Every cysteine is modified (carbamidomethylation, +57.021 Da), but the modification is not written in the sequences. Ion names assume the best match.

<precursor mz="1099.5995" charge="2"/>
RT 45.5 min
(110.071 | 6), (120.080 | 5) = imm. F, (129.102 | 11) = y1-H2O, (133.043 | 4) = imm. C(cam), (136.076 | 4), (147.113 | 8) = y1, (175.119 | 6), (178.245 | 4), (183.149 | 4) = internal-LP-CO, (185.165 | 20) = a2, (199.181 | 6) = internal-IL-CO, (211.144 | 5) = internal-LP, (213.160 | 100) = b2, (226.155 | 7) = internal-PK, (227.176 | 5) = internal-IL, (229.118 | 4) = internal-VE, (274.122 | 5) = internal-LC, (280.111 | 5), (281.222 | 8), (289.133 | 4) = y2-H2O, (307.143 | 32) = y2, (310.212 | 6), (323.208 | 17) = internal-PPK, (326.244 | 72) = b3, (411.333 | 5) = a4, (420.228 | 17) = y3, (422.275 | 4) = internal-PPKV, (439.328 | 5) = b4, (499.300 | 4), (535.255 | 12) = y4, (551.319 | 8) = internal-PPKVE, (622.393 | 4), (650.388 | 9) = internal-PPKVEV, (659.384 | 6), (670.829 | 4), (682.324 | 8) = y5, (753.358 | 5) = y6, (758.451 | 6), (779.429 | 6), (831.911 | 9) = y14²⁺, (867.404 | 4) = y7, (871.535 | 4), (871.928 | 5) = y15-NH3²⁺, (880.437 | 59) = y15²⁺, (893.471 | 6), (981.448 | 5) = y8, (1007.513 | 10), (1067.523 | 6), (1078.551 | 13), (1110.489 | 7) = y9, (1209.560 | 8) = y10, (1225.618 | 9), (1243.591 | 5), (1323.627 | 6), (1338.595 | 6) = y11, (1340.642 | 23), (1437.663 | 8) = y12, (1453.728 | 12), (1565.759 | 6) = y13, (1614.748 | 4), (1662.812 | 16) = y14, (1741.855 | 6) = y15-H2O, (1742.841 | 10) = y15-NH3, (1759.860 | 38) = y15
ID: LVILPPKVEVENNAFDLCK
Est. probability: 0.99
PTMs: only the fixed ones | Precursor error: +1.3 ppm | Explained intensity: 77% | Backbone bonds with an ion: 17 of 18 | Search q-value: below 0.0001 | From protein: Leucine-rich repeat domain-containing protein (CTI18_11975, A0A2G8I7W8) | Taxon: Prevotella intermedia | Stretches of unproven order: L1-V2

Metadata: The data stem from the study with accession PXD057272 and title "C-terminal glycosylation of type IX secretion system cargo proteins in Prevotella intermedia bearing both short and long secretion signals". Organism: Prevotella intermedia ATCC 25611 = DSM 20706. Sample conditions: strain: ATCC 25611; medium: brain-heart infusion and tryptic soy broth with hemin, vitamin K and cysteine; time: 24 h growth. Proteins were proteolysed with trypsin. The mass spectrometer was Orbitrap Fusion Lumos.